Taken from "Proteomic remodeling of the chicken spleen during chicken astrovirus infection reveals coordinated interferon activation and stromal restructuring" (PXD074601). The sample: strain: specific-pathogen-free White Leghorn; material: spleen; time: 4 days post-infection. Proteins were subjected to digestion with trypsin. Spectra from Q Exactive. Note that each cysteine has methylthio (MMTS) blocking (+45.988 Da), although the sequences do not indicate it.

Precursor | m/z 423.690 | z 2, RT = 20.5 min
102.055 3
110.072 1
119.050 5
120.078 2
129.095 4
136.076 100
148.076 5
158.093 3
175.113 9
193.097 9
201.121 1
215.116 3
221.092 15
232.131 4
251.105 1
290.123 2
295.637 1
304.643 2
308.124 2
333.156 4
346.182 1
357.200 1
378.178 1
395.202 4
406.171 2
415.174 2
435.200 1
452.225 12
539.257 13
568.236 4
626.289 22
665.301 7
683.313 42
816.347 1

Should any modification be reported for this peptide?
Negative.

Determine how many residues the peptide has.
8 residues in total.

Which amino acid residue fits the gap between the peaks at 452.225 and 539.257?
A gap of 87.032 fits serine (S), residue mass 87.032.

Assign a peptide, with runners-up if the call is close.
YGSSGYGR
Confidence in the match: 99%
Other contenders: none

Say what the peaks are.
395.202 y3, 452.225 y4, 539.257 y5, 626.289 y6, 683.313 y7, 221.092 b2, 308.124 b3, 158.093 y1-NH3, 215.116 y2-NH3, 378.178 y3-NH3, 435.200 y4-NH3, 304.643 y6-H2O++, 665.301 y7-H2O, 333.156 y7-H2O++, 193.097 a2, 415.174 p-NH3++, 136.076 imm. Y

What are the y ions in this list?
y3, y4, y5, y6 and y7.

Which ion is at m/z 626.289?
Peak at m/z 626.289, assigned y6: the last 6 residues (SSGYGR), charge 1+.

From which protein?
Serine/arginine-rich splicing factor 2 (SRSF2, P30352), residues 110 to 117.